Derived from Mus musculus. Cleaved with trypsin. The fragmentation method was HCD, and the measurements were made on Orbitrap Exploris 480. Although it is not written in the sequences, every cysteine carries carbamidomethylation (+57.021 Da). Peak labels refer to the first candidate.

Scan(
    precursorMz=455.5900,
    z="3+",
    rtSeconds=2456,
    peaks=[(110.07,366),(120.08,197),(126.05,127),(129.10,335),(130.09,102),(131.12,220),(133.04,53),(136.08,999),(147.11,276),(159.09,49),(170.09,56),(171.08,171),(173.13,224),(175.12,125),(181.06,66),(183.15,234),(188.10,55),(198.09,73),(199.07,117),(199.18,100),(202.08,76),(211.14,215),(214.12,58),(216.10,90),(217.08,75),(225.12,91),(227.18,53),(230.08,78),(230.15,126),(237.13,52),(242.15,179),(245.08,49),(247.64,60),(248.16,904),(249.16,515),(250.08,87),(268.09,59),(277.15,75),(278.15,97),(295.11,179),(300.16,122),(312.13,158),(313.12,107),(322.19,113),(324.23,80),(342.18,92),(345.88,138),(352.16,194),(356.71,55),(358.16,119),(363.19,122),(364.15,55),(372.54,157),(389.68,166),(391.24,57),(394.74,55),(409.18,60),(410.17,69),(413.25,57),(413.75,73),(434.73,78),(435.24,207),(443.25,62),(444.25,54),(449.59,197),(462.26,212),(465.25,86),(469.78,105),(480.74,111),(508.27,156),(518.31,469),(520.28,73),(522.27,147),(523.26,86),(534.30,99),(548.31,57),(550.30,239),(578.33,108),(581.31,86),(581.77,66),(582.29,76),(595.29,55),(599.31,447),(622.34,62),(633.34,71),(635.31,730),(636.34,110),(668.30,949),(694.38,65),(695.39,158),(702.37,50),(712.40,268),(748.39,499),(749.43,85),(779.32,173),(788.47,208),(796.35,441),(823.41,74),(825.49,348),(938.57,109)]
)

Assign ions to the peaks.
y1 +K at 147.11, y2 +T at 248.16, y3 +D at 363.19, y4 +V at 462.26, y5 +H at 599.31, y5++ at 300.16, y6 +I at 712.40, y6++ at 356.71, y7 +L at 825.49, y7++ at 413.25, y8 +L at 938.57, y9++ +P at 518.31, y9+++ at 345.88, b2 +QS at 216.10, y1-H2O at 129.10, y1-NH3 at 130.09, y2-H2O at 230.15, y4-H2O at 444.25, y5-H2O at 581.31, y5-NH3 at 582.29, b2-H2O at 198.09, b2-NH3 at 199.07, b3-H2O at 312.13, b3-NH3 at 313.12, b4-H2O at 409.18, b4-NH3 at 410.17, b5-H2O at 522.27, b6-NH3 at 636.34, b8-H2O++ at 443.25, b10-H2O++ at 550.30, a2 at 188.10, precursor-H2O+++ at 449.59, int(PLL) at 324.23, int(HVD) at 352.16, int(IHVD) at 465.25, H immonium at 110.07

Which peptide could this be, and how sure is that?
1) QSNPLLIHVDTK (99%)